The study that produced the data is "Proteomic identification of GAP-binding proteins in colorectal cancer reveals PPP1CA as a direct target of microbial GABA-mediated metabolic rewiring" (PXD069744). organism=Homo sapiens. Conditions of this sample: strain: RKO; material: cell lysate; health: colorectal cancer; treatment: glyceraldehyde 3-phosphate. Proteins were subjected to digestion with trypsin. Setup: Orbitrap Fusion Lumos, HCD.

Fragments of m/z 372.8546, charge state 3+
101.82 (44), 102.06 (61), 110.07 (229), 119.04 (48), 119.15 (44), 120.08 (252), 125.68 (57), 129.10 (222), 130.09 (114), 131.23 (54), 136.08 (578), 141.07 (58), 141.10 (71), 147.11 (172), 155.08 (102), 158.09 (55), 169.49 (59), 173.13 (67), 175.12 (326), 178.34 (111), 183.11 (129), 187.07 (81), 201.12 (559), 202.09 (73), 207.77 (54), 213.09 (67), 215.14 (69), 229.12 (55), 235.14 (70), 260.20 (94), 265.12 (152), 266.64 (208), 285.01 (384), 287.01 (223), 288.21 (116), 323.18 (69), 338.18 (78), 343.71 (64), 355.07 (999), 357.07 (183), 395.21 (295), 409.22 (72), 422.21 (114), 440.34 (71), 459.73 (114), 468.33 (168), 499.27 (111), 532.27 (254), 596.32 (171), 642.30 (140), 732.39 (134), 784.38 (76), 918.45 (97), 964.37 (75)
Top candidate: TPGESLHGYR
ID confidence: 99%
Calculated monoisotopic mass: 1115.5360 Da
Bonds covered: 7 of 9
From protein: Transmembrane protein 214 (TMEM214, Q6NUQ4)
Taxon: Homo sapiens
Matched peaks:
ion	m/z
imm E	102.06
imm H	110.07
imm Y	136.08
y1-NH3	158.09
y1	175.12
y4²⁺	266.64
y5²⁺	323.18
y2	338.18
y3	395.21
y7-H2O²⁺	422.21
y8²⁺	459.73
y4	532.27
y6	732.39
y8	918.45